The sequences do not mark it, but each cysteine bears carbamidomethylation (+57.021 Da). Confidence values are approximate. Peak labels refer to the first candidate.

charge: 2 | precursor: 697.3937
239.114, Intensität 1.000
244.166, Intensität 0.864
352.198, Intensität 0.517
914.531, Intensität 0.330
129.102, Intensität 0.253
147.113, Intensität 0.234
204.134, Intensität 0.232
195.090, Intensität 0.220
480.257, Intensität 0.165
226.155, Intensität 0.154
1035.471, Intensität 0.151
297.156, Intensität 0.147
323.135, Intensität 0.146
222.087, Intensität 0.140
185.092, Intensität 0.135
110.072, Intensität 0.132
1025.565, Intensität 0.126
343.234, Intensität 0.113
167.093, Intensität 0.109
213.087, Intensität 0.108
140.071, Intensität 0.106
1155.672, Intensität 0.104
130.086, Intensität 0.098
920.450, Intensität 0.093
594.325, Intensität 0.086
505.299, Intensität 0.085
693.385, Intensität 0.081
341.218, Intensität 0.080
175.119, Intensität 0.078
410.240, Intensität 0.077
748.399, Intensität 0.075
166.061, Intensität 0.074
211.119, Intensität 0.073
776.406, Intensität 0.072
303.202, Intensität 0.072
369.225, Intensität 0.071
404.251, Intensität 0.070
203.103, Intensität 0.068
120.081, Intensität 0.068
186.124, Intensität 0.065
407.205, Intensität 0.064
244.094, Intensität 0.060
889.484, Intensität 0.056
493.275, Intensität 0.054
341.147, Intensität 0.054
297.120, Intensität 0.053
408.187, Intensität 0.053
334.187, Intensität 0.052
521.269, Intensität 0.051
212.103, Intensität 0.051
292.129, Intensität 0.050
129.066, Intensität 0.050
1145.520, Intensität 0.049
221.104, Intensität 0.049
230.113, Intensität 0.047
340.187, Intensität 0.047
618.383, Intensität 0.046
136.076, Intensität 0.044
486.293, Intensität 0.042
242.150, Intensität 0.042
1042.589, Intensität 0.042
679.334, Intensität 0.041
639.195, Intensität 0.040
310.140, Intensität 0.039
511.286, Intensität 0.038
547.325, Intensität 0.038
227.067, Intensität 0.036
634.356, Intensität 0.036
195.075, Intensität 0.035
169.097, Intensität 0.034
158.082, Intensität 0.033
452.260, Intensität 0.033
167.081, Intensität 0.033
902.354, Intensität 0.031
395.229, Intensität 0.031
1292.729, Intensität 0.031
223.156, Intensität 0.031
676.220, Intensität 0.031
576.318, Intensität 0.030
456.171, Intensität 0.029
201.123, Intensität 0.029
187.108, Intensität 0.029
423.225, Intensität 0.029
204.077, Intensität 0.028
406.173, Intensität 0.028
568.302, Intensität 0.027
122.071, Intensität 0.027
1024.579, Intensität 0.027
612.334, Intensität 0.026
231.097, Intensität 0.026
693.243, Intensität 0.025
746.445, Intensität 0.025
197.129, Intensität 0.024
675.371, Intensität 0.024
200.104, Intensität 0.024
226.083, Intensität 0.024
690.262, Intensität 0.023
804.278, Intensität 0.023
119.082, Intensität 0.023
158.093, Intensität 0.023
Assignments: y1 +K = 147.113 | y2 +G = 204.134 | y3 +V = 303.202 | y4 +T = 404.251 | y5 +T = 505.299 | y6 +L = 618.383 | y7 +Q = 746.445 | y9 +PA = 914.531 | y10 +Q = 1042.589 | y11 +L = 1155.672 | y12 +H = 1292.729 | b2 +TH = 239.114 | b3 +L = 352.198 | b4 +Q = 480.257 | b7 +PAQ = 776.406 | b8 +L = 889.484 | y1-18 = 129.102 | y1-17 = 130.086 | y2-18 = 186.124 | y2-17 = 187.108 | y10-18 = 1024.579 | y10-17 = 1025.565 | b2-18 = 221.104 | b3-18 = 334.187 | a2 = 211.119 | a4 = 452.260 | PA internal = 169.097 | TT-18 internal = 185.092 | AQ internal = 200.104 | TV internal = 201.123 | TT internal = 203.103 | LQ internal = 242.150 | QPA internal = 297.156 | LQPA internal = 410.240 | PAQLT internal = 511.286 | PAQLTT internal = 612.334 | imm H = 110.072
Leading candidate: THLQPAQLTTVGK
Probability: 0.99
Formula: C61H104N18O19
Bonds covered: 11 of 12
Termini: one end was not made by the enzyme

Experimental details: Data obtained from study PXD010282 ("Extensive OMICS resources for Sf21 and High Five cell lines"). The study's record names Spodoptera frugiperda and Trichoplusia ni. Sample conditions: strain: Sf21; material: cells; extract: tryptic peptides, high pH reversed-phase prefractionated; method: MaxQuant Andromeda peak list, HCD FTMS. enzyme=trypsin. Charge deconvolution was applied to those fragments whose charge was readable.